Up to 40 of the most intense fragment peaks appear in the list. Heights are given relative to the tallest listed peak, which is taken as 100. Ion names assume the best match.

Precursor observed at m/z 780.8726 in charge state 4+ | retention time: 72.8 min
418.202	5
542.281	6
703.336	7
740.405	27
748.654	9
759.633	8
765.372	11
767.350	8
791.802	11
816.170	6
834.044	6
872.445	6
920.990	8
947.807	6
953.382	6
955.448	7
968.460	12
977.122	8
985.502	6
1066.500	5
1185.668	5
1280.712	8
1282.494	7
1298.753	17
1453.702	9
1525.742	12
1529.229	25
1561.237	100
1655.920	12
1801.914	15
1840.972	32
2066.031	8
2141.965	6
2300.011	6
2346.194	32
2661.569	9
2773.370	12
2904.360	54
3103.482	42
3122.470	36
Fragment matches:
740.405	y6
1185.668	y10
1298.753	y11
1840.972	y16
920.990	y16^2
985.502	y17^2
2773.370	y24
Putative peptide: AM[Oxidation]EEM[Oxidation]NGKDLEGENIEIVFAKPPDQKR
Confidence: low
Could also be: none
Observed mass: 3119.461 Da

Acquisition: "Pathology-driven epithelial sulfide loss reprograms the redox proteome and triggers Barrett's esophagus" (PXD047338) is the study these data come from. Sample: Homo sapiens. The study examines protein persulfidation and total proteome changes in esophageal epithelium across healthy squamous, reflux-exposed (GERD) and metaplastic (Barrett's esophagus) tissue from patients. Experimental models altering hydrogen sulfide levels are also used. Experimental condition: material: esophageal biopsy. Cleaved with trypsin. Instrument of acquisition: timsTOF Pro 2.